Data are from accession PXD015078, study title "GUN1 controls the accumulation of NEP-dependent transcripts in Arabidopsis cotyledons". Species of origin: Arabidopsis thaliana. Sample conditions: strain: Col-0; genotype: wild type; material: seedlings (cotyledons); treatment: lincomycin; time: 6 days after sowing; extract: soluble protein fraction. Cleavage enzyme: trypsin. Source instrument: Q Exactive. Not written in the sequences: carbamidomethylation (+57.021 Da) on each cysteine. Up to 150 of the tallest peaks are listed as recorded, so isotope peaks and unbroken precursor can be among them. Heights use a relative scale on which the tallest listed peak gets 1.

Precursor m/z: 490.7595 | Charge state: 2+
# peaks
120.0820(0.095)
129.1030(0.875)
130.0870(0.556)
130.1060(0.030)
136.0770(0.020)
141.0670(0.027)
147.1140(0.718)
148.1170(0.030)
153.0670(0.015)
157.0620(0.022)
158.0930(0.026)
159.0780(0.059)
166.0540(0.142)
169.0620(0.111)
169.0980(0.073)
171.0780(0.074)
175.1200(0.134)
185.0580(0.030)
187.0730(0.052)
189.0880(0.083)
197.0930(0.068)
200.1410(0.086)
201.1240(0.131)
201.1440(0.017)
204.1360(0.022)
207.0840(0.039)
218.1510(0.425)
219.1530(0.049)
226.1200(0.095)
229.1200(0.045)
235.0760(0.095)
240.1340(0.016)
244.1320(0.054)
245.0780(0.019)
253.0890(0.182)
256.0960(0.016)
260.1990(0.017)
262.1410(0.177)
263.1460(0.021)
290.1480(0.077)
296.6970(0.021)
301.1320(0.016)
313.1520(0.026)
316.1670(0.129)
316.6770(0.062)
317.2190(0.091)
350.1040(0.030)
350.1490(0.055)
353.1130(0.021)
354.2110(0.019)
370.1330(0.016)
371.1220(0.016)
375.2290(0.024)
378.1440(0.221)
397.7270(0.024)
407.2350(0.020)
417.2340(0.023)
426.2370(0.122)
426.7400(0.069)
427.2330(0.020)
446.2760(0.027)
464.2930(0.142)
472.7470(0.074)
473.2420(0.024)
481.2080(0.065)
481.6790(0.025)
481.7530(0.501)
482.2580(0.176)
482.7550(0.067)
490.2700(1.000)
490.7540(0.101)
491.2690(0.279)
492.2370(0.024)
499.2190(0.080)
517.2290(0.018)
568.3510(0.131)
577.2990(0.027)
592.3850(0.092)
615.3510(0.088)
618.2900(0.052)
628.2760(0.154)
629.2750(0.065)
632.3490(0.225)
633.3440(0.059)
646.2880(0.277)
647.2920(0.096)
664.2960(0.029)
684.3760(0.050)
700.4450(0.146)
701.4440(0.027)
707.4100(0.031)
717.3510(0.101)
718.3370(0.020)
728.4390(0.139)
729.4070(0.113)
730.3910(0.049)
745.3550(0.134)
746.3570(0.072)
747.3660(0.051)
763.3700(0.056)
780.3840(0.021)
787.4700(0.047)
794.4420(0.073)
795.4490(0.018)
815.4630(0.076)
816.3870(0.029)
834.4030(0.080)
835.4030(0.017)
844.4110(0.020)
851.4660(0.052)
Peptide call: EGSDKFVAK [high, 99%]
Modified residues: none; Elemental formula: C43H69N11O15; Calculated monoisotopic mass: 979.4975 Da; Matched intensity: 63%; Backbone bonds with an ion: 8 of 8; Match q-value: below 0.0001; Measured neutral mass: 979.504 Da
Marked peaks:
120.0820 → imm. F
129.1030 → y1-18
130.0870 → y1-17
130.1060 → y1-18 13C
147.1140 → y1
148.1170 → y1 13C
159.0780 → a2
169.0620 → b2-18
187.0730 → b2
200.1410 → y2-18
201.1240 → y2-17
201.1440 → y2-18 13C
218.1510 → y2
219.1530 → y2 13C
244.1320 → int. DK
256.0960 → b3-18
296.6970 → y5(2+)
317.2190 → y3
354.2110 → y6(2+)
371.1220 → b4-18
397.7270 → y7(2+)
417.2340 → y8-18(2+)
426.2370 → y8(2+)
426.7400 → y8(2+) 13C
446.2760 → y4-18
464.2930 → y4
481.7530 → prec-18(2+)
482.2580 → prec-18(2+) 13C
482.7550 → prec-18(2+) 13C2
490.2700 → int. DKFV
491.2690 → int. DKFV 13C
499.2190 → b5-18
517.2290 → b5
592.3850 → y5
646.2880 → b6-18
647.2920 → b6-18 13C
664.2960 → b6
707.4100 → y6
745.3550 → b7-18
746.3570 → b7-18 13C
747.3660 → b7-18 13C2
763.3700 → b7
794.4420 → y7
795.4490 → y7 13C
816.3870 → b8-18
834.4030 → b8
835.4030 → b8 13C
851.4660 → y8